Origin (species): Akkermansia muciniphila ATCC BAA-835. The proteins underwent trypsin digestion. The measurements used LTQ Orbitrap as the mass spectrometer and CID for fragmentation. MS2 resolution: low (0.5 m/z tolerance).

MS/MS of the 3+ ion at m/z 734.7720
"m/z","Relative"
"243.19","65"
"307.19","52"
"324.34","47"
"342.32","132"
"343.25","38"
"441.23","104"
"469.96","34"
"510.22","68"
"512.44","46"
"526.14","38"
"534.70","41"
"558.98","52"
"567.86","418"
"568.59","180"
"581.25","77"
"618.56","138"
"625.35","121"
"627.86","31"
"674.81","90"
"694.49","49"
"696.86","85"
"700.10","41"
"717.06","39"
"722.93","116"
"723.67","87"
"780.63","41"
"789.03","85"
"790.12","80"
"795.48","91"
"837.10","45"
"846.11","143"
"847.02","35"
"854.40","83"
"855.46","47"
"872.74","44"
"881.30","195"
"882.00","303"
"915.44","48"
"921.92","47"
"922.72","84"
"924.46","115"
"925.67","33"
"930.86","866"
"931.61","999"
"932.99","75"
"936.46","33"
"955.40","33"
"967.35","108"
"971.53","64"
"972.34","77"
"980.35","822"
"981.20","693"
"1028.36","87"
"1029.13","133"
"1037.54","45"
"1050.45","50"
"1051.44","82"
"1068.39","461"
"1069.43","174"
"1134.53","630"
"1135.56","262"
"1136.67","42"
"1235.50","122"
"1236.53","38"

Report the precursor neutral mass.
The expression (m/z − 1.00728) × 3 evaluates to 2201.294 Da.

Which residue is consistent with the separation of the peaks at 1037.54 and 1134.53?
The residue matching the gap of 96.99 is proline (P), residue mass 97.05.

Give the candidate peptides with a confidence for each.
NKVVAINDLTPIETIAHLLK (prob. 99%)

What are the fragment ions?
[(342.32, "b3"), (441.23, "b4"), (510.22, "y4"), (534.70, "b10(2+)"), (567.86, "y10(2+)"), (581.25, "y5"), (618.56, "y11(2+)"), (625.35, "b6"), (674.81, "y12(2+)"), (694.49, "y6"), (696.86, "y19(3+)"), (795.48, "y7"), (846.11, "y15(2+)"), (854.40, "b8"), (855.46, "b8 iso1"), (882.00, "y16(2+)"), (915.44, "b17(2+)"), (924.46, "y8"), (930.86, "y17(2+)"), (967.35, "b9"), (980.35, "y18(2+)"), (1028.36, "b19(2+)"), (1037.54, "y9"), (1050.45, "b10-H2O"), (1068.39, "b10"), (1069.43, "b10 iso1"), (1134.53, "y10"), (1135.56, "y10 iso1"), (1235.50, "y11"), (1236.53, "y11 iso1")]

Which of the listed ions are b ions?
b3, b4, b6, b8, b9, b10, b17 and b19.